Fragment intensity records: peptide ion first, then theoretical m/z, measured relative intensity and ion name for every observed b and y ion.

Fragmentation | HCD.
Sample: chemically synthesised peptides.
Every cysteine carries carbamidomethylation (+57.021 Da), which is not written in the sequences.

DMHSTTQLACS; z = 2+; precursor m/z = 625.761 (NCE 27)
1. 266.081 (rel. 93.2) (y2)
2. 337.118 (rel. 12.3) (y3)
3. 457.705 (rel. 30.1) (b8++)
4. 493.224 (rel. 23.8) (b9++)
5. 801.320 (rel. 39.4) (b7)
6. 914.404 (rel. 59.2) (b8)
7. 985.441 (rel. 100.0) (b9)

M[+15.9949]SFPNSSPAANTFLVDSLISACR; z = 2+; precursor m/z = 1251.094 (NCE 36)
1. 175.119 (rel. 22.1) (y1)
2. 235.075 (rel. 54.6) (b2)
3. 382.143 (rel. 53.2) (b3)
4. 493.219 (rel. 49.1) (y4)
5. 606.303 (rel. 17.8) (y5)
6. 806.419 (rel. 100.0) (y7)
7. 921.446 (rel. 49.9) (y8)
8. 1020.514 (rel. 38.2) (y9)
9. 1133.598 (rel. 26.8) (y10)
10. 1280.667 (rel. 28.3) (y11)
11. 1381.714 (rel. 24.0) (y12)
12. 1495.757 (rel. 30.1) (y13)
13. 1566.794 (rel. 20.7) (y14)
14. 1734.884 (rel. 62.5) (y16)

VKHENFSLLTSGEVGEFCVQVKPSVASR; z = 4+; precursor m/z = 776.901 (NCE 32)
1. 175.119 (rel. 8.5) (y1)
2. 228.171 (rel. 5.0) (b2)
3. 262.151 (rel. 4.1) (y2)
4. 308.674 (rel. 1.4) (y6++)
5. 333.188 (rel. 9.9) (y3)
6. 365.230 (rel. 1.5) (b3)
7. 372.722 (rel. 2.2) (y7++)
8. 421.711 (rel. 4.6) (b7++)
9. 432.257 (rel. 2.4) (y4)
10. 478.253 (rel. 23.2) (b8++)
11. 486.285 (rel. 2.3) (y9++)
12. 494.272 (rel. 4.5) (b4)
13. 519.289 (rel. 4.0) (y5)
14. 534.795 (rel. 14.4) (b9++)
15. 535.819 (rel. 8.1) (y10++)
16. 554.959 (rel. 1.8) (y15+++)
17. 585.319 (rel. 8.8) (b10++)
18. 608.315 (rel. 3.6) (b5)
19. 615.835 (rel. 17.9) (y11++)
20. 616.341 (rel. 100.0) (y6)
21. 628.835 (rel. 2.8) (b11++)
22. 657.346 (rel. 6.5) (b12++)
23. 689.369 (rel. 29.8) (y12++)
24. 721.867 (rel. 10.4) (b13++)
25. 744.436 (rel. 44.6) (y7)
26. 753.890 (rel. 13.6) (y13++)
27. 755.383 (rel. 6.4) (b6)
28. 771.402 (rel. 4.9) (b14++)
29. 782.401 (rel. 83.9) (y14++)
30. 831.935 (rel. 37.5) (y15++)
31. 842.416 (rel. 9.4) (b7)
32. 843.505 (rel. 21.9) (y8)
33. 896.457 (rel. 10.9) (y16++)
34. 924.967 (rel. 24.1) (y17++)
35. 955.500 (rel. 24.9) (b8)
36. 968.483 (rel. 25.9) (y18++)
37. 971.563 (rel. 28.4) (y9)
38. 1019.007 (rel. 17.7) (y19++)
39. 1068.584 (rel. 13.8) (b9)
40. 1070.632 (rel. 10.9) (y10)
41. 1075.549 (rel. 2.3) (y20++)
42. 1169.631 (rel. 4.6) (b10)
43. 1230.662 (rel. 11.1) (y11)
44. 1313.685 (rel. 1.8) (b12)
45. 1377.731 (rel. 5.1) (y12)
46. 1442.727 (rel. 3.3) (b13)
47. 1563.795 (rel. 4.0) (y14)

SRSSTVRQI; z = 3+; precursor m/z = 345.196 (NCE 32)
1. 132.102 (rel. 9.4) (y1)
2. 244.140 (rel. 35.5) (b2)
3. 331.172 (rel. 29.0) (b3)
4. 387.714 (rel. 57.4) (b7++)
5. 416.262 (rel. 100.0) (y3)
6. 418.204 (rel. 30.8) (b4)
7. 451.744 (rel. 25.2) (b8++)
8. 515.330 (rel. 63.8) (y4)
9. 519.252 (rel. 42.6) (b5)
10. 616.378 (rel. 10.1) (y5)

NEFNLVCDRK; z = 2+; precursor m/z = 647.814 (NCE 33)
1. 147.113 (rel. 28.8) (y1)
2. 244.093 (rel. 85.4) (b2)
3. 303.214 (rel. 35.2) (y2)
4. 391.161 (rel. 53.9) (b3)
5. 418.241 (rel. 31.1) (y3)
6. 505.204 (rel. 16.2) (b4)
7. 526.271 (rel. 26.9) (y8++)
8. 578.271 (rel. 87.5) (y4)
9. 590.793 (rel. 13.2) (y9++)
10. 618.288 (rel. 18.6) (b5)
11. 677.340 (rel. 100.0) (y5)
12. 790.424 (rel. 47.6) (y6)
13. 904.467 (rel. 79.2) (y7)
14. 1051.535 (rel. 75.1) (y8)

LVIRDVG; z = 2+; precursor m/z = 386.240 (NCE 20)
1. 175.108 (rel. 0.5) (y2)
2. 213.160 (rel. 20.9) (b2)
3. 280.164 (rel. 0.5) (y5++)
4. 290.135 (rel. 0.1) (y3)
5. 299.190 (rel. 3.3) (b5++)
6. 326.244 (rel. 0.2) (b3)
7. 329.698 (rel. 1.3) (y6++)
8. 348.724 (rel. 1.4) (b6++)
9. 446.236 (rel. 5.3) (y4)
10. 482.345 (rel. 0.6) (b4)
11. 559.320 (rel. 100.0) (y5)
12. 597.372 (rel. 4.6) (b5)
13. 658.388 (rel. 18.5) (y6)
14. 696.440 (rel. 1.7) (b6)

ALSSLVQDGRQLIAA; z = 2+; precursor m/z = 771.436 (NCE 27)
1. 161.092 (rel. 14.5) (y2)
2. 185.128 (rel. 35.5) (b2)
3. 272.160 (rel. 13.7) (b3)
4. 274.176 (rel. 8.5) (y3)
5. 359.193 (rel. 18.2) (b4)
6. 422.238 (rel. 3.4) (y8++)
7. 472.277 (rel. 32.7) (b5)
8. 514.280 (rel. 1.4) (b10++)
9. 535.801 (rel. 2.7) (y10++)
10. 571.345 (rel. 24.2) (b6)
11. 578.309 (rel. 48.0) (b11++)
12. 592.343 (rel. 1.2) (y11++)
13. 634.852 (rel. 50.5) (b12++)
14. 671.420 (rel. 7.2) (y6)
15. 679.375 (rel. 2.8) (y13++)
16. 691.394 (rel. 15.1) (b13++)
17. 699.404 (rel. 8.2) (b7)
18. 726.912 (rel. 6.5) (b14++)
19. 728.441 (rel. 16.1) (y7)
20. 814.430 (rel. 1.6) (b8)
21. 843.468 (rel. 63.3) (y8)
22. 971.527 (rel. 100.0) (y9)
23. 1027.553 (rel. 9.2) (b10)
24. 1070.595 (rel. 65.2) (y10)
25. 1155.612 (rel. 7.3) (b11)
26. 1183.679 (rel. 11.6) (y11)
27. 1268.696 (rel. 21.5) (b12)
28. 1270.711 (rel. 8.0) (y12)
29. 1357.743 (rel. 11.8) (y13)
30. 1381.780 (rel. 5.5) (b13)

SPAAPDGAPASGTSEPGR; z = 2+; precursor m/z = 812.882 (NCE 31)
1. 175.119 (rel. 1.2) (y1)
2. 185.092 (rel. 12.8) (b2)
3. 232.140 (rel. 0.4) (y2)
4. 256.129 (rel. 65.4) (b3)
5. 327.166 (rel. 54.4) (b4)
6. 329.193 (rel. 19.0) (y3)
7. 424.219 (rel. 1.7) (b5)
8. 458.236 (rel. 1.4) (y4)
9. 479.733 (rel. 6.2) (y10++)
10. 515.252 (rel. 0.5) (y11++)
11. 539.246 (rel. 2.7) (b6)
12. 545.268 (rel. 2.6) (y5)
13. 596.267 (rel. 3.8) (b7)
14. 646.315 (rel. 2.0) (y6)
15. 649.802 (rel. 41.2) (y14++)
16. 667.305 (rel. 13.2) (b8)
17. 685.321 (rel. 14.4) (y15++)
18. 703.337 (rel. 5.1) (y7)
19. 720.839 (rel. 0.9) (y16++)
20. 769.366 (rel. 5.9) (y17++)
21. 790.369 (rel. 6.9) (y8)
22. 835.394 (rel. 0.9) (b10)
23. 861.406 (rel. 3.6) (y9)
24. 922.427 (rel. 0.5) (b11)
25. 958.459 (rel. 73.8) (y10)
26. 1029.496 (rel. 4.9) (y11)
27. 1086.517 (rel. 19.5) (y12)
28. 1201.544 (rel. 9.1) (y13)
29. 1296.570 (rel. 1.1) (b15)
30. 1298.597 (rel. 100.0) (y14)
31. 1369.634 (rel. 5.3) (y15)
32. 1440.671 (rel. 5.5) (y16)

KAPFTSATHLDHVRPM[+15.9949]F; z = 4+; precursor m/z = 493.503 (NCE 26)
1. 166.086 (rel. 100.0) (y1)
2. 200.139 (rel. 7.4) (b2)
3. 297.192 (rel. 2.7) (b3)
4. 389.862 (rel. 4.6) (y9+++)
5. 401.705 (rel. 2.5) (y6++)
6. 410.174 (rel. 4.8) (y3)
7. 423.545 (rel. 2.9) (y10+++)
8. 436.223 (rel. 6.5) (b12+++)
9. 444.261 (rel. 17.6) (b4)
10. 447.224 (rel. 7.1) (y11+++)
11. 459.219 (rel. 3.2) (y7++)
12. 469.246 (rel. 4.0) (b13+++)
13. 471.246 (rel. 24.5) (b9++)
14. 476.235 (rel. 17.6) (y12+++)
15. 509.917 (rel. 3.8) (y13+++)
16. 515.761 (rel. 2.8) (y8++)
17. 521.279 (rel. 2.6) (b14+++)
18. 527.788 (rel. 6.5) (b10++)
19. 545.308 (rel. 3.4) (b5)
20. 566.276 (rel. 8.7) (y4)
21. 584.290 (rel. 22.7) (y9++)
22. 585.301 (rel. 20.5) (b11++)
23. 591.291 (rel. 76.8) (y15+++)
24. 602.642 (rel. 7.4) (b16+++)
25. 614.970 (rel. 20.2) (y16+++)
26. 632.340 (rel. 3.4) (b6)
27. 634.814 (rel. 25.1) (y10++)
28. 653.831 (rel. 14.4) (b12++)
29. 665.344 (rel. 7.9) (y5)
30. 670.332 (rel. 23.4) (y11++)
31. 713.848 (rel. 47.8) (y12++)
32. 764.372 (rel. 14.9) (y13++)
33. 837.906 (rel. 9.1) (y14++)

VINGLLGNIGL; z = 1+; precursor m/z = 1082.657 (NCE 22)
1. 384.224 (rel. 3.8) (b4)
2. 473.272 (rel. 1.4) (y5)
3. 497.308 (rel. 12.1) (b5)
4. 586.356 (rel. 11.9) (y6)
5. 610.392 (rel. 19.8) (b6)
6. 667.414 (rel. 6.7) (b7)
7. 699.440 (rel. 1.8) (y7)
8. 756.461 (rel. 4.8) (y8)
9. 781.457 (rel. 25.3) (b8)
10. 870.504 (rel. 8.2) (y9)
11. 894.541 (rel. 100.0) (b9)
12. 951.562 (rel. 13.4) (b10)

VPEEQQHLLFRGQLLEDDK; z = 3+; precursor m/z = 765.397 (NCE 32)
1. 147.113 (rel. 23.4) (y1)
2. 197.128 (rel. 10.1) (b2)
3. 262.140 (rel. 49.7) (y2)
4. 326.171 (rel. 5.4) (b3)
5. 377.167 (rel. 18.0) (y3)
6. 455.214 (rel. 3.0) (b4)
7. 506.209 (rel. 9.4) (y4)
8. 583.272 (rel. 4.1) (b5)
9. 619.293 (rel. 9.4) (y5)
10. 667.359 (rel. 10.2) (y11++)
11. 711.331 (rel. 3.8) (b6)
12. 723.901 (rel. 8.5) (y12++)
13. 732.377 (rel. 100.0) (y6)
14. 781.907 (rel. 5.3) (b13++)
15. 792.431 (rel. 20.2) (y13++)
16. 838.449 (rel. 5.6) (b14++)
17. 856.460 (rel. 11.0) (y14++)
18. 917.457 (rel. 5.9) (y8)
19. 920.489 (rel. 7.3) (y15++)
20. 959.513 (rel. 9.5) (b16++)
21. 961.474 (rel. 5.3) (b8)
22. 985.010 (rel. 25.7) (y16++)
23. 1017.026 (rel. 10.5) (b17++)
24. 1049.532 (rel. 21.9) (y17++)
25. 1074.540 (rel. 14.9) (b18++)
26. 1074.558 (rel. 14.9) (b9)
27. 1098.058 (rel. 17.6) (y18++)
28. 1220.627 (rel. 5.2) (y10)
29. 1221.626 (rel. 3.4) (b10)
30. 1333.711 (rel. 5.7) (y11)
31. 1446.795 (rel. 6.3) (y12)

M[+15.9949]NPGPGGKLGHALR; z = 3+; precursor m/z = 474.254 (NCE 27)
1. 175.119 (rel. 1.5) (y1)
2. 248.653 (rel. 1.2) (y4++)
3. 262.086 (rel. 15.8) (b2)
4. 277.164 (rel. 1.2) (y5++)
5. 288.203 (rel. 0.5) (y2)
6. 333.706 (rel. 1.6) (y6++)
7. 359.138 (rel. 1.1) (b3)
8. 359.240 (rel. 1.6) (y3)
9. 397.753 (rel. 0.4) (y7++)
10. 416.160 (rel. 1.1) (b4)
11. 426.264 (rel. 0.7) (y8++)
12. 434.721 (rel. 0.2) (b9++)
13. 454.775 (rel. 1.2) (y9++)
14. 463.232 (rel. 0.5) (b10++)
15. 496.299 (rel. 1.5) (y4)
16. 503.301 (rel. 21.1) (y10++)
17. 531.812 (rel. 19.4) (y11++)
18. 553.320 (rel. 5.9) (y5)
19. 580.338 (rel. 100.0) (y12++)
20. 627.255 (rel. 0.3) (b7)
21. 637.360 (rel. 3.9) (y13++)
22. 666.405 (rel. 3.9) (y6)
23. 755.350 (rel. 0.1) (b8)
24. 794.500 (rel. 0.4) (y7)
25. 851.521 (rel. 0.5) (y8)
26. 908.542 (rel. 0.8) (y9)
27. 1005.595 (rel. 0.6) (y10)
28. 1062.617 (rel. 0.6) (y11)

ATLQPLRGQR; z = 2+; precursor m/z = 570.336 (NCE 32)
1. 173.092 (rel. 33.0) (b2)
2. 175.119 (rel. 100.0) (y1)
3. 286.176 (rel. 8.7) (b3)
4. 360.199 (rel. 34.4) (y3)
5. 363.722 (rel. 38.7) (y6++)
6. 414.235 (rel. 20.3) (b4)
7. 427.751 (rel. 22.8) (y7++)
8. 484.293 (rel. 31.2) (y8++)
9. 511.287 (rel. 4.4) (b5)
10. 534.817 (rel. 20.8) (y9++)
11. 726.437 (rel. 48.5) (y6)
12. 780.473 (rel. 16.7) (b7)
13. 854.495 (rel. 10.1) (y7)
14. 965.553 (rel. 54.5) (b9)
15. 967.580 (rel. 5.0) (y8)

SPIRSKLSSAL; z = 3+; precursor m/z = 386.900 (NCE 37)
1. 132.102 (rel. 100.0) (y1)
2. 185.092 (rel. 14.5) (b2)
3. 203.139 (rel. 10.7) (y2)
4. 298.176 (rel. 4.1) (b3)
5. 335.206 (rel. 4.3) (b6++)
6. 353.211 (rel. 2.5) (y7++)
7. 391.748 (rel. 9.5) (b7++)
8. 435.264 (rel. 8.2) (b8++)
9. 454.277 (rel. 15.2) (b4)
10. 541.309 (rel. 12.1) (b5)
11. 669.404 (rel. 23.8) (b6)
12. 705.414 (rel. 1.8) (y7)
13. 782.488 (rel. 8.1) (b7)
14. 869.520 (rel. 4.3) (b8)